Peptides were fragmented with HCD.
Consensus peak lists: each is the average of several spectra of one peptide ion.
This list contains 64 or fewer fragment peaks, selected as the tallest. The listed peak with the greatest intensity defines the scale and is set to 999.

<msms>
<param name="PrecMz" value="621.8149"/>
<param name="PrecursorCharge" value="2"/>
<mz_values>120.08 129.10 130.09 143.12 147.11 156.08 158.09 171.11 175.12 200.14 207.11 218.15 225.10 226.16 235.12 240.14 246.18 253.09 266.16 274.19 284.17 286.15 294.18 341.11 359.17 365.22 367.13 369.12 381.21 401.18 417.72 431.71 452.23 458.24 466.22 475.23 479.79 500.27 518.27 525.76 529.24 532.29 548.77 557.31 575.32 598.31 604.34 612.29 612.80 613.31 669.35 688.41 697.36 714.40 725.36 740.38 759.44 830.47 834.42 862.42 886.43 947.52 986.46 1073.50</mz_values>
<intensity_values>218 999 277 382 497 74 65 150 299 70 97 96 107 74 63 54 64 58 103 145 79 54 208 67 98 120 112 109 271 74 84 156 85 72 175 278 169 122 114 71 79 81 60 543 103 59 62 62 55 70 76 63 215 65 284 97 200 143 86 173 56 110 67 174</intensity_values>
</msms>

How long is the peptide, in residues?
A total of 10 residues.

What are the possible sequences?
EDRQPVHSFK (99%)

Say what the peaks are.
y1 +K = 147.11, y2 +F = 294.18, y3 +S = 381.21, y4 +H = 518.27, y6 +PV = 714.40, b3 +EDR = 401.18, b4 +Q = 529.24, b6 +PV = 725.36, b7 +H = 862.42, b7(2+) = 431.71, b8(2+) +S = 475.23, b9(2+) +F = 548.77, y1-H2O = 129.10, y1-NH3 = 130.09, y4-H2O = 500.27, y6-NH3 = 697.36, b8-H2O(2+) = 466.22, a7 = 834.42, p-NH3(2+) = 613.31, internal HS = 225.10, imm(F) = 120.08

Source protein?
L-threonine dehydratase biosynthetic IlvA (ilvA, P04968), residues 53 to 62.

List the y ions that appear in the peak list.
y1, y2, y3, y4 and y6.

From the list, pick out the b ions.
b3, b4, b6, b7, b8 and b9.

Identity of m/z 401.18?
m/z: 401.18 | Ion: b3 | Description: the first 3 residues (EDR), charge 1+